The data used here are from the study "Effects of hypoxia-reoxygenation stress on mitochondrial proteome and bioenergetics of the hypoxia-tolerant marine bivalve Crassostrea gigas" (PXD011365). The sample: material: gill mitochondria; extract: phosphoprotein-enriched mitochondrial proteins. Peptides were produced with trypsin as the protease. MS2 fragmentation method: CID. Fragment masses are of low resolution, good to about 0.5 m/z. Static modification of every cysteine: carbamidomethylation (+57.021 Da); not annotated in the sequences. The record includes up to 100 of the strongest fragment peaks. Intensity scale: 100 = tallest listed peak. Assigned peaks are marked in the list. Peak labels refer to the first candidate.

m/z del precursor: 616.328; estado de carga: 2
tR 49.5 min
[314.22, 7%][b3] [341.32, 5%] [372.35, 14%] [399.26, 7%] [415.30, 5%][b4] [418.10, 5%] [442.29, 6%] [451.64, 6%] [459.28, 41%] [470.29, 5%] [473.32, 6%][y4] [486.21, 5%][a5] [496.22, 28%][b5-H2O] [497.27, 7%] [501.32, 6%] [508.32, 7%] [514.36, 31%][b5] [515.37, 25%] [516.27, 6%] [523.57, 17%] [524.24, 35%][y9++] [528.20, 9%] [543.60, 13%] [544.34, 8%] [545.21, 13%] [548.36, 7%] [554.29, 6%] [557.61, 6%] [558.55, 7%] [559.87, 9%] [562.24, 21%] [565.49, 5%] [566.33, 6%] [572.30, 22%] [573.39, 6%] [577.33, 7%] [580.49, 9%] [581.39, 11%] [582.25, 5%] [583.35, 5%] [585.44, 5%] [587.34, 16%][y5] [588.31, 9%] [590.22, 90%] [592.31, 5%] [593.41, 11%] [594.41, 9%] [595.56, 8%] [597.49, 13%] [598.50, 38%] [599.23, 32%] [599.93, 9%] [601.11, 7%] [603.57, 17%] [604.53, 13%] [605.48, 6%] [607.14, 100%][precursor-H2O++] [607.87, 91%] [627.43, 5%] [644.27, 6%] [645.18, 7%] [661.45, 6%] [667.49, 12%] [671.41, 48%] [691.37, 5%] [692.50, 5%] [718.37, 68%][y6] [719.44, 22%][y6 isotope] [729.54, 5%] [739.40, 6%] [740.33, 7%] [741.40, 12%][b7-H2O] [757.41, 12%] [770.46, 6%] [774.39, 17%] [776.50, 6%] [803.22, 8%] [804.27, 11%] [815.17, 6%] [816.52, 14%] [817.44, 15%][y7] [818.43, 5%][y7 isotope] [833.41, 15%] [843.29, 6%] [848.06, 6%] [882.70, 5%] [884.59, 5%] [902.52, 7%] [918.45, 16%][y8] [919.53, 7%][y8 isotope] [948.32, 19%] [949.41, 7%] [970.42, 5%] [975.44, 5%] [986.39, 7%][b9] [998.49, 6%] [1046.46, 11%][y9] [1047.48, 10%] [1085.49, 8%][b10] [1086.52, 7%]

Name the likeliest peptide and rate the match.
* GQQTVMNNIVK - near certain

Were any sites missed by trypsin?
No site was missed.